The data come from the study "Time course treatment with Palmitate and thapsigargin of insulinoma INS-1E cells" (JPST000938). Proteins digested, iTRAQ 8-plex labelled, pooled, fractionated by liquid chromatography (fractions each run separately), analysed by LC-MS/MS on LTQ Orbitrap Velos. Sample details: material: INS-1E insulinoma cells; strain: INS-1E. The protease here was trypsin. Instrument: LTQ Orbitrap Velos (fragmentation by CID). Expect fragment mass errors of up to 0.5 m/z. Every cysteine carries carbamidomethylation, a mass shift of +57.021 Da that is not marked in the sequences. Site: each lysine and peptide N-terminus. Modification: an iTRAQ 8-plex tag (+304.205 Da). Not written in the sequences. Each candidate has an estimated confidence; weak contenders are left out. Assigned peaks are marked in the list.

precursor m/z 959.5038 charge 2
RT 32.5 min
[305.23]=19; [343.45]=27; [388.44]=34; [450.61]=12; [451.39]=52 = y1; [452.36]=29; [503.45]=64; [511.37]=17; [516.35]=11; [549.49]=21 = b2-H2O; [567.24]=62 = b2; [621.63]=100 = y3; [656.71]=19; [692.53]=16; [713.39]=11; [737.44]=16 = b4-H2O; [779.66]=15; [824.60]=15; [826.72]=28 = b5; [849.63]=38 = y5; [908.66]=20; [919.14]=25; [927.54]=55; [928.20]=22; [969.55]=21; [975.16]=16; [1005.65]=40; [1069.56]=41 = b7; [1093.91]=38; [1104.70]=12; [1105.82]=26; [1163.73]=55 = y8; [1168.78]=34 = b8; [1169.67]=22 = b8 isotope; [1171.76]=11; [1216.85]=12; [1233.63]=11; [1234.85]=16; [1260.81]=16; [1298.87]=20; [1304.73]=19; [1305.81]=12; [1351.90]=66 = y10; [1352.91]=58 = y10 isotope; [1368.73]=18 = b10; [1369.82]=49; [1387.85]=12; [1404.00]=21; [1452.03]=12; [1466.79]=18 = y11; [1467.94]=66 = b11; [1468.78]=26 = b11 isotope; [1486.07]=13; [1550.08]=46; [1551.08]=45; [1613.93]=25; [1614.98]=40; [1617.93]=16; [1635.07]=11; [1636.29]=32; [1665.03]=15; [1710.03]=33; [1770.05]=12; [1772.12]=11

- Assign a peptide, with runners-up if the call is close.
  M(ox)DSTANEVEAVK
Reliability: 99%

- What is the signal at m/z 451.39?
  m/z: 451.39 | Ion: y1 | Description: the last residue (K), charge 1+